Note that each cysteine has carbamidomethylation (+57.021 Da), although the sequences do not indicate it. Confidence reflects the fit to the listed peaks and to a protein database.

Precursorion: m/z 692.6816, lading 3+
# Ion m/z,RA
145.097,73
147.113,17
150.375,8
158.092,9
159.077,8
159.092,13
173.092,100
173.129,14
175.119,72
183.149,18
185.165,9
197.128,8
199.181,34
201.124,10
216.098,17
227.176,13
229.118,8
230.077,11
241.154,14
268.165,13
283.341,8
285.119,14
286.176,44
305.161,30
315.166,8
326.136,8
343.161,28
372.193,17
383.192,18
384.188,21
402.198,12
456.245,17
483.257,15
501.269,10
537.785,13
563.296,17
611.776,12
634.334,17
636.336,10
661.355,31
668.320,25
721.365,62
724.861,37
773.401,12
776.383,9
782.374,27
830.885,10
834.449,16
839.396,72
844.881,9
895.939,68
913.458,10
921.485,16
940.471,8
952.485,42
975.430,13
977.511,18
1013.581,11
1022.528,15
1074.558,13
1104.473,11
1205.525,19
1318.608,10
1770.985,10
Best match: TALLNDLLTESEDMAQRR - 99%
PTMs: none
Precursor error: -4.2 ppm
Bond coverage: 10 of 17
Protein match: Dynamin-1-like protein (dnm1l, A0A8C4IMG3)
Residues: 688-705
Measured neutral mass: 2075.023 Da
Annotated peaks:
145.097 a2
158.092 y1-NH3
173.092 b2
175.119 y1
199.181 internal LL-CO
201.124 internal DL-CO
227.176 internal LL
229.118 internal DL
230.077 internal ND
268.165 b3-H2O
286.176 b3
343.161 internal LND
456.245 internal LLND
611.776 y10^2
661.355 y5
668.320 y11^2
724.861 y12^2
776.383 y6
782.374 y13^2
830.885 y14-NH3^2
839.396 y14^2
895.939 y15^2
952.485 y16^2
975.430 y8-NH3
1104.473 y9-NH3
1205.525 y10-NH3
1318.608 y11-NH3

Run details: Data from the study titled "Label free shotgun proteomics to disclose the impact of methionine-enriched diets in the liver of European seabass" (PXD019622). The sample derives from Dicentrarchus labrax. Digest: trypsin. Data were collected on Q Exactive.